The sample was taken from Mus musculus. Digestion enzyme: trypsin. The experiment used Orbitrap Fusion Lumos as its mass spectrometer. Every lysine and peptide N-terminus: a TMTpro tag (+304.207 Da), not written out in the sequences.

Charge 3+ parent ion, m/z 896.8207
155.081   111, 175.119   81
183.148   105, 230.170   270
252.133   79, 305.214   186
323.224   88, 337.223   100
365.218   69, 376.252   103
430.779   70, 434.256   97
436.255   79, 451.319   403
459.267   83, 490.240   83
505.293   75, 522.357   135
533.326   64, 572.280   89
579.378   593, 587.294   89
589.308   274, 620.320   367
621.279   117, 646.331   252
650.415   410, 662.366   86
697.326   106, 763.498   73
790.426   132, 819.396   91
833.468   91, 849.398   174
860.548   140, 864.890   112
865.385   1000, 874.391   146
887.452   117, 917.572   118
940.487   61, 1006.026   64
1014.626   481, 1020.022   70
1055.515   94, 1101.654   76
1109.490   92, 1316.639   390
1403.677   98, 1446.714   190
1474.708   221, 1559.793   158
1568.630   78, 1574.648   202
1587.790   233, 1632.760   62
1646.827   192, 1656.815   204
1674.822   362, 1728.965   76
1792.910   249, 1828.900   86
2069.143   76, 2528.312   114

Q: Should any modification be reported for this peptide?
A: Yes. Mods: deamidation on N3.

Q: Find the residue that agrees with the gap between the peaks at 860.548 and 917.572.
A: Measured gap 57.024 versus residue mass 57.021: a match to glycine (G).

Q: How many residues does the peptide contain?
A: 21 residues in total.

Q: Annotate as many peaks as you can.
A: y1+ at 451.319; y2+ at 522.357; y3+ at 579.378; y4+ at 650.415; y5+ at 763.498; y6+ at 860.548; y6++ at 430.779; y7+ at 917.572; y8+ at 1014.626; y9+ at 1101.654; y18+ at 2069.143; b1+ at 376.252; b2+ at 505.293; b3+ at 620.320; b9+ at 1316.639; b10+ at 1403.677; b11+ at 1474.708; b12+ at 1587.790; b13+ at 1674.822; b15+ at 1828.900; b17++ at 1020.022; b5-NH3+ at 887.452; b13-H2O+ at 1656.815; a11+ at 1446.714; a12+ at 1559.793; a13+ at 1646.827; internal-PG at 155.081; internal-PGP at 252.133; internal-PGPL at 365.218; internal-PGPLA at 436.255; cleaved tag at 305.214

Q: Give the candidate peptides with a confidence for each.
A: AEN[Deamidated]QRPAEDSALSPGPLAGAK, 0.99